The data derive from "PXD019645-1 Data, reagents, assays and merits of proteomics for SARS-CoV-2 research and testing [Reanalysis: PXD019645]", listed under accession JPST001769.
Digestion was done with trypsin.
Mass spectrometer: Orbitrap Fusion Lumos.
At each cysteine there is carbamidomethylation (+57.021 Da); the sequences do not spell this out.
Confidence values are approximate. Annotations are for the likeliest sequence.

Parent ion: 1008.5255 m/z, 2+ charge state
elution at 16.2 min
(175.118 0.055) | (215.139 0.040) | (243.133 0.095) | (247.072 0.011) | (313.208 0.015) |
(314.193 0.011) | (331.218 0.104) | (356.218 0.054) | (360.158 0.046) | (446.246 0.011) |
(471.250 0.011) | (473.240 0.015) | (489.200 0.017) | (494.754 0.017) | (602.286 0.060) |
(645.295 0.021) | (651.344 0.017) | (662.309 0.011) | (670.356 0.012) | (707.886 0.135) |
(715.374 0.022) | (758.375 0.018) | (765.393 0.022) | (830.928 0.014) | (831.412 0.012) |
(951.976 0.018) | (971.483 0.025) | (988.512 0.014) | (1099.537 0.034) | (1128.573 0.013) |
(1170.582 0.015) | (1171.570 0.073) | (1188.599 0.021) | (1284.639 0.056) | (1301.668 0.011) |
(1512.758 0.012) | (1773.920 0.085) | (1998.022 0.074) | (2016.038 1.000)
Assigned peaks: y1 +R = 175.118; y2 +R = 331.218; y3 +D = 446.246; y5 +SE = 662.309; y8 +NVL = 988.512; y8^2 = 494.754; y10 +AE = 1188.599; y11 +I = 1301.668; y11^2 = 651.344; y12^2 +I = 707.886; y13^2 +D = 765.393; y14^2 +M = 830.928; y15 +L = 1773.920; y16^2 +E = 951.976; b2 +LE = 243.133; b3 +L = 356.218; b5 +MD = 602.286; b6 +I = 715.374; y2-H2O = 313.208; y2-NH3 = 314.193; y5-NH3 = 645.295; y6-NH3 = 758.375; y8-NH3 = 971.483; y9-H2O = 1099.537; y10-H2O = 1170.582; y10-NH3 = 1171.570; y11-NH3 = 1284.639; y13-NH3 = 1512.758; a2 = 215.139; p = 2016.038; internal MD = 247.072; internal LMD = 360.158; internal LMDI = 473.240; internal ELMD = 489.200
Peptide call: LELMDIIAENVLSEDRR
Confidence: 99%
PTMs: none
Molecular formula: C85H146N24O30S
Share of listed intensity explained: 95%
Backbone bonds with an ion: 12 of 16
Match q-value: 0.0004
Order not shown by the fragments: A8-E9, N10-L12, S13-E14